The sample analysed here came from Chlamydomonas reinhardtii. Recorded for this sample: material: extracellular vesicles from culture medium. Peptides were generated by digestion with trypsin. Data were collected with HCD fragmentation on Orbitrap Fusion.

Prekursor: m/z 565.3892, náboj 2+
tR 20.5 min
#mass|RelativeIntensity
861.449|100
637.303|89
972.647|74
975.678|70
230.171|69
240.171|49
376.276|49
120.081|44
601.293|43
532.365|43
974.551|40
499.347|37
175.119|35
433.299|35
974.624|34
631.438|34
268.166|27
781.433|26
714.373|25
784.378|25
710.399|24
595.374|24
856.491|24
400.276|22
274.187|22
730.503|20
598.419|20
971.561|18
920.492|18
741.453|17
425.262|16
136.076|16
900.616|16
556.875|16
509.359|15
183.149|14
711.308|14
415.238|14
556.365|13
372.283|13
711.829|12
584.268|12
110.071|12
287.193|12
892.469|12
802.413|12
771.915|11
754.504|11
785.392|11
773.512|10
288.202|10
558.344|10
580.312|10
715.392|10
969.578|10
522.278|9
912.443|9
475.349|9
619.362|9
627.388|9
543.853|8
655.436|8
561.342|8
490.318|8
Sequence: [TMT6plex]-GLVVGVK[TMT6plex]
Reliability: 99%
Modified residues: a TMT 6/10/11-plex tag on the N-terminus and a TMT 6/10/11-plex tag on K7; Calculated mass: 1128.7636 Da; Precursor mass error: +0.2 ppm; Source protein: Protein kinase domain-containing protein (CHLRE_06g310100v5, A0A2K3DRM4); Location: 582-588; Order taken from the database: none
Peak assignments:
* 230.17 = intact tag
* 376.28 = y1
* 532.37 = y3
* 499.35 = b3
* 631.44 = y4
* 400.28 = b2
* 730.50 = y5
* 598.42 = b4
* 556.88 = parent-NH3^2
* 372.28 = a2
* 287.19 = b1
* 754.50 = b6
* 475.35 = y2
* 655.44 = b5